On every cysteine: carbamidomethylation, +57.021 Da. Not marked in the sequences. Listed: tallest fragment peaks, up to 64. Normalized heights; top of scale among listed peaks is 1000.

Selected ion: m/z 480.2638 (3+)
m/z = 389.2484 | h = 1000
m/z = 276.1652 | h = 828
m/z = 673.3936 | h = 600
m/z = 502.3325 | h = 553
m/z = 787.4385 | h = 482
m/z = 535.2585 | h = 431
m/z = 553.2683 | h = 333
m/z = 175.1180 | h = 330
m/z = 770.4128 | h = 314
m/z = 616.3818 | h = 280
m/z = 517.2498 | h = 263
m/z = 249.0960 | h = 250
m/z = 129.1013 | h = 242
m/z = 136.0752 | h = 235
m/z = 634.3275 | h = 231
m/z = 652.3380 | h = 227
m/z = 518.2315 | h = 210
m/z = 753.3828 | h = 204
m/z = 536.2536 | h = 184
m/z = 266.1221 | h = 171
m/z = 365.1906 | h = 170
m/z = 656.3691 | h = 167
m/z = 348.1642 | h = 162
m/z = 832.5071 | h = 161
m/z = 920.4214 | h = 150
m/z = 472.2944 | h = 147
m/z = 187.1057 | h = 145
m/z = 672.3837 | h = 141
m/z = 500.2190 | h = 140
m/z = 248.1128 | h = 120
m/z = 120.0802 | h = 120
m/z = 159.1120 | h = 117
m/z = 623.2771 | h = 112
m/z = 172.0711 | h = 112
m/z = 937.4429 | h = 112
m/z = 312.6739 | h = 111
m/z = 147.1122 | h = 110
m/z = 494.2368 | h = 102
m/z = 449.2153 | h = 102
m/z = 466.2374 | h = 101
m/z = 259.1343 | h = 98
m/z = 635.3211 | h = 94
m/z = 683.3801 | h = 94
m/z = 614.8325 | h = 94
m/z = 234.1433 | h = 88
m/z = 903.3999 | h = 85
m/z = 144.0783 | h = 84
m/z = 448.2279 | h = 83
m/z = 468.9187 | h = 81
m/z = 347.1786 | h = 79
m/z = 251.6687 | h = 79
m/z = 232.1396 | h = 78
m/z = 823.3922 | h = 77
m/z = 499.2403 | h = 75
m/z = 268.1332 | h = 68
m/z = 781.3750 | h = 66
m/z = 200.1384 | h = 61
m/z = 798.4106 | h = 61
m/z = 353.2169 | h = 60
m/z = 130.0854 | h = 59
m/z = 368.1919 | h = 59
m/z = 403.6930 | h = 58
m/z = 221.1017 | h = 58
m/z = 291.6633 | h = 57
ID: QHVTSVNGNLLTR 0.99
Mods: none; Matched intensity: 67%; Backbone bonds with an ion: 11 of 12; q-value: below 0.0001; Observed mass: 1437.770 Da
What each peak is: int SV-28 at 159.11, int NG at 172.07, y1 at 175.12, int SV at 187.11, b2-18 at 248.11, b2-17 at 249.10, y4^2+ at 251.67, b2 at 266.12, b5-18^2+ at 268.13, y2 at 276.17, b3-18 at 347.18, b3-17 at 348.16, b3 at 365.19, y3 at 389.25, b8-17^2+ at 403.69, b4-18 at 448.23, b4-17 at 449.22, b4 at 466.24, y4 at 502.33, b10-17^2+ at 517.25, b5-18 at 535.26, b5 at 553.27, b6-18 at 634.33, b6 at 652.34, y6-17 at 656.37, y6 at 673.39, y7-17 at 770.41, y7 at 787.44, b8 at 823.39, b9-17 at 920.42, b9 at 937.44

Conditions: The origin of the sample is Caenorhabditis elegans. Sample conditions: material: embryos; treatment: heat stress (26 °C); extract: GFP-Trap immunoprecipitation. Digestion enzyme: trypsin. Precursors were fragmented using HCD; instrument: Orbitrap Exploris 480.